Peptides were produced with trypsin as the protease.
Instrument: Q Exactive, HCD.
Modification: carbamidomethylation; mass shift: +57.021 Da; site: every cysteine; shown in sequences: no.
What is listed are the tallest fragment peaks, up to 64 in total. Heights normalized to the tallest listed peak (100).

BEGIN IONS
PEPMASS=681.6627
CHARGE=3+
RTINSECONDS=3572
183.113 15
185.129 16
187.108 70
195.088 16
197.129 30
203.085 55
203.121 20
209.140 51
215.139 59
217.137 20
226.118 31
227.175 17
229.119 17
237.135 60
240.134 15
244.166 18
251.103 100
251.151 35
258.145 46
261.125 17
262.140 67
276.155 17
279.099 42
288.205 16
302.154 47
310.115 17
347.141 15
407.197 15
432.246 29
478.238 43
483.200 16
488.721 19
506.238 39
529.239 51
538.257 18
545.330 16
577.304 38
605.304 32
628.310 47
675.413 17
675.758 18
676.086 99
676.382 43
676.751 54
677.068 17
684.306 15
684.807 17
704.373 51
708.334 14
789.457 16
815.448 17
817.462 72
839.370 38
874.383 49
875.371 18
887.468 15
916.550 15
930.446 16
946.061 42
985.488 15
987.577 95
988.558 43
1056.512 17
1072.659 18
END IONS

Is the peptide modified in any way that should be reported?
No, there is none to report.

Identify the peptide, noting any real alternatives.
DYIHVMDLADGHVVAMEK
Match confidence: 0.99

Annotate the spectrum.
251.103: a2 | 258.145: y2-18 | 276.155: y2 | 279.099: b2 | 302.154: VAM internal | 310.115: DGH internal | 407.197: y3 | 478.238: y4 | 483.200: HVMD internal | 529.239: b4 | 577.304: y5 | 628.310: b5 | 676.382: y6 | 684.306: b12^2+ | 684.807: b12^2+ isotope | 708.334: y13^2+ | 874.383: b7 | 985.488: y9 | 1056.512: y10

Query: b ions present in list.
b2, b4, b5, b7 and b12.